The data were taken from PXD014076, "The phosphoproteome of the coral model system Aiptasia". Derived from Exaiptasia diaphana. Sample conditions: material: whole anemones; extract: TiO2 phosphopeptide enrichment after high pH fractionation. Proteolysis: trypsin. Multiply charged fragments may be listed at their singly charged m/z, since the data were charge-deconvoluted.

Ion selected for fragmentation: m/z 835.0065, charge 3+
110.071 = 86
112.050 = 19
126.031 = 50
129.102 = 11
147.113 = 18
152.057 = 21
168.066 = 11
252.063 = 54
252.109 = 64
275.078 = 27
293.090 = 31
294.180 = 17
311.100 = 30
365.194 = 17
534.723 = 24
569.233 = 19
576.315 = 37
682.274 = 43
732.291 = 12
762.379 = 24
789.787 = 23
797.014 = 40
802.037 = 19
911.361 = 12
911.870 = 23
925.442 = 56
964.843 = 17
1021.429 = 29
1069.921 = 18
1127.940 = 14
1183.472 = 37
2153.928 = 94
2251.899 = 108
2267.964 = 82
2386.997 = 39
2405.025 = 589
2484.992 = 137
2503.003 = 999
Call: HNLSDDDRDS[Phospho]LDDYGEGPQFK [0.99]
Calculated monoisotopic mass: 2501.9973 Da
Bonds covered: 10 of 20
From protein: Neuroglian-like (A0A913YNL4)
Location: 1233-1253
Species: Exaiptasia diaphana
Observed mass: 2501.998 Da
Stretches of unproven order: S4-D6, D7-D9, S10-D13, G15-E16, G17-Q19
Annotated peaks: [(147.11, "y1"), (294.18, "y2"), (576.32, "y5"), (762.38, "y7"), (925.44, "y8"), (911.36, "y15++"), (1069.92, "y18++"), (2251.90, "y19"), (1183.47, "y20++"), (252.11, "b2"), (365.19, "b3"), (682.27, "b6"), (534.72, "b9++"), (789.79, "b13++"), (129.10, "y1-H2O"), (2153.93, "y19-H3PO4"), (2267.96, "y20-H3PO4"), (569.23, "b10-H3PO4++"), (2503.00, "parent"), (110.07, "imm(H)"), (911.87, "y15++ isotope")]